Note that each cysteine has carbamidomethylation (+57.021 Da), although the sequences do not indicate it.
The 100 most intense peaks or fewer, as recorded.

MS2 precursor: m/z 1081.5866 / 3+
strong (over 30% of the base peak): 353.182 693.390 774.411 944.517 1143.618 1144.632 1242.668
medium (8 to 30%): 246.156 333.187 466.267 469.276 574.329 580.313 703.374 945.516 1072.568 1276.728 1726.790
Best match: [Gln->pyro-Glu]-QIQLNILEVKNPEADAQLVAQGIAEQLSAR, probability 0.90
Formula: C141H236N40O47; Monoisotopic mass: 3241.7307 Da; Share of listed intensity explained: 92%; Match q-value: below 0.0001; Order not shown by the fragments: Q1-Q3, L7-N11, P12-L18, G22-I23, Q26-L27, A29-R30
Interpreted peaks: 246.156: y2+ | 333.187: y3+ | 353.182: b3+ | 466.267: b4+ | 469.276: IQLN internal | 574.329: y5+ | 580.313: b5+ | 693.390: b6+ | 703.374: y6+ | 774.411: y7+ | 944.517: y9+ | 945.516: y9+ M+1 | 1072.568: y10+ | 1143.618: y11+ | 1242.668: y12+ | 1276.728: b11+

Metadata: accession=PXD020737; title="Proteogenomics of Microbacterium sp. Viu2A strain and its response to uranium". The biological material was derived from Microbacterium sp. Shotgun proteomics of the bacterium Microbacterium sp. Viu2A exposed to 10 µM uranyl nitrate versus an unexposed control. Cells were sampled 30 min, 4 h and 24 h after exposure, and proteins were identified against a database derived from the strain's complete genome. Experimental condition: strain: Viu2A. Enzyme used for proteolysis: trypsin. Spectrometer: Q Exactive HF.